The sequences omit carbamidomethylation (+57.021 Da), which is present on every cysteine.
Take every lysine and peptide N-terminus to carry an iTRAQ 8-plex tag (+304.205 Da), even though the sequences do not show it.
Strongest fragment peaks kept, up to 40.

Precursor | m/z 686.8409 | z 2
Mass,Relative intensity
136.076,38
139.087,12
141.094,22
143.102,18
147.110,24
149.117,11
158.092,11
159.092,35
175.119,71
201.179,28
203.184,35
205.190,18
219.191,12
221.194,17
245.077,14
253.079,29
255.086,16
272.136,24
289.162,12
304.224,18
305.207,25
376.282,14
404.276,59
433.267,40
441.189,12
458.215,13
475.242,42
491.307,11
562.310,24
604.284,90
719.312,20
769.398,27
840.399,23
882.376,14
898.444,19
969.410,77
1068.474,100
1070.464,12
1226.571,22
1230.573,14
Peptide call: VSYDEWNR
How sure: confident, 99%
Lower-ranked matches: -
Elemental formula: C54[13C]7H89N16[15N]O19
Calculated monoisotopic mass: 1371.6726 Da
Bond coverage: 7 of 7
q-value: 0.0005
Measured neutral mass: 1371.667 Da
Assigned peaks: y1 at 175.119, y2 at 289.162, y3 at 475.242, y4 at 604.284, y5 at 719.312, y6 at 882.376, y7 at 969.410, b4 at 769.398, b5 at 898.444, y1-NH3 at 158.092, y2-NH3 at 272.136, y3-NH3 at 458.215, a1 at 376.282, internal DE at 245.077, Y immonium at 136.076, W immonium at 159.092

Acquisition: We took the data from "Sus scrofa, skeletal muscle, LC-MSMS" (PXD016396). This sample is of Sus scrofa domesticus origin. Sample details: run type: fraction series; strain: Duroc x Landrace x Large White crossbred; material: longissimus dorsi skeletal muscle; multiplexed diets: control (1.31% lysine), lysine deficiency (0.83% lysine), lysine rescue, pooled reference; fraction: 10. The enzyme used for digestion was trypsin. Acquisition: HCD on Orbitrap Fusion.